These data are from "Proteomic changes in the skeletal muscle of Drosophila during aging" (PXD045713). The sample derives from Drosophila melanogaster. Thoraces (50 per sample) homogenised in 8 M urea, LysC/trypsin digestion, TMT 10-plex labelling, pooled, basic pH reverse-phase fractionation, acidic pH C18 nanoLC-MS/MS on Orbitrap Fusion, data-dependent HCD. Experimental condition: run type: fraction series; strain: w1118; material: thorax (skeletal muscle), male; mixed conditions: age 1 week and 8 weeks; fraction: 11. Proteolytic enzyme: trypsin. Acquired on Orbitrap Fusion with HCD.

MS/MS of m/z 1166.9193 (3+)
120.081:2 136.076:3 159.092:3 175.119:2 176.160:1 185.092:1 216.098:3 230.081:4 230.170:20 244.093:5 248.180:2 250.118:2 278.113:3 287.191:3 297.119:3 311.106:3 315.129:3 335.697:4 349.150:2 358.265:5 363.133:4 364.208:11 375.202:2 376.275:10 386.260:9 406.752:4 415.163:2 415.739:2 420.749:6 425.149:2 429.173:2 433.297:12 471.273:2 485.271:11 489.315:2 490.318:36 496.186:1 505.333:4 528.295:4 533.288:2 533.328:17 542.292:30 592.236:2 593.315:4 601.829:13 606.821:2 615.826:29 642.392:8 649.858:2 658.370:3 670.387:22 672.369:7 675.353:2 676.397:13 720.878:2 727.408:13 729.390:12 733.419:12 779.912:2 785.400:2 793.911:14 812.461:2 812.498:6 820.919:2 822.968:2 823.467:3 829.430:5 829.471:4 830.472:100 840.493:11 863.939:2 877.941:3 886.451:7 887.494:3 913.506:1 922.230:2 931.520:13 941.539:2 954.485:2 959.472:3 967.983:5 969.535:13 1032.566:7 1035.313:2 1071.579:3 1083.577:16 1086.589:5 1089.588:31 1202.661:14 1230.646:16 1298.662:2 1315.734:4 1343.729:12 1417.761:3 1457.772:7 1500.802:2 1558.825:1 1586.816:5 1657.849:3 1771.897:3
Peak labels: 830.472 (y6); 490.318 (y3); 1089.588 (y9); 542.292 (b8^2); 615.826 (b9^2); 670.387 (b4); 230.170 (tag ion); 533.328 (b3); 1083.577 (b8); 1230.646 (b9); 793.911 (b12^2); 931.520 (y7); 969.535 (b7); 676.397 (y4); 727.408 (b5); 433.297 (y2); 733.419 (y5); 729.390 (b11^2); 1343.729 (b10); 364.208 (b5^2); 485.271 (b7^2); 840.493 (b6); 376.275 (y1); 386.260 (b2); 642.392 (a4); 672.369 (b10^2); 886.451 (b14^2); 1457.772 (b11); 1032.566 (y8); 812.498 (a6); 420.749 (b6^2); 1586.816 (b12); 829.430 (b13^2); 244.093 (int EN); 358.265 (a2); 967.983 (b15^2); 335.697 (b4^2); 1315.734 (a10); 363.133 (int M[+15.9949]SQ); 505.333 (a3); 315.129 (int NEA); 877.941 (b14-NH3^2); 1071.579 (y9-H2O); 311.106 (int YM[+15.9949]); 216.098 (int SQ); 159.092 (imm. W); 1771.897 (b14); 1657.849 (b13); 136.076 (imm. Y); 1417.761 (y12); 959.472 (b15-NH3^2); 278.113 (int NY); 297.119 (int NEA-H2O); 287.191 (b1); 720.878 (b11-NH3^2); 785.400 (b12-NH3^2); 425.149 (int NYM[+15.9949]); 415.739 (y6^2); 941.539 (a7); 820.919 (b13-NH3^2); 429.173 (int NEAN); 1500.802 (y13-CH4SO); 533.288 (b8-H2O^2); 349.150 (int ANY); 250.118 (int NY-CO); 375.202 (int NFI); 120.081 (imm. F); 606.821 (b9-H2O^2); 496.186 (int ANYM[+15.9949]); 1558.825 (a12); 913.506 (y7-H2O)
Top candidate: [+229.1629]-GVFHGLENFINEANYM[+15.9949]SQIGTTPGWGGK[+229.1629] (prob. 99%)
Chemical formula: C152[13C]8H238N38[15N]2O46S | Matched intensity: 87% | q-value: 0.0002 | Source protein: Glutamate dehydrogenase, mitochondrial (Gdh, P54385) | Protein positions: 266-293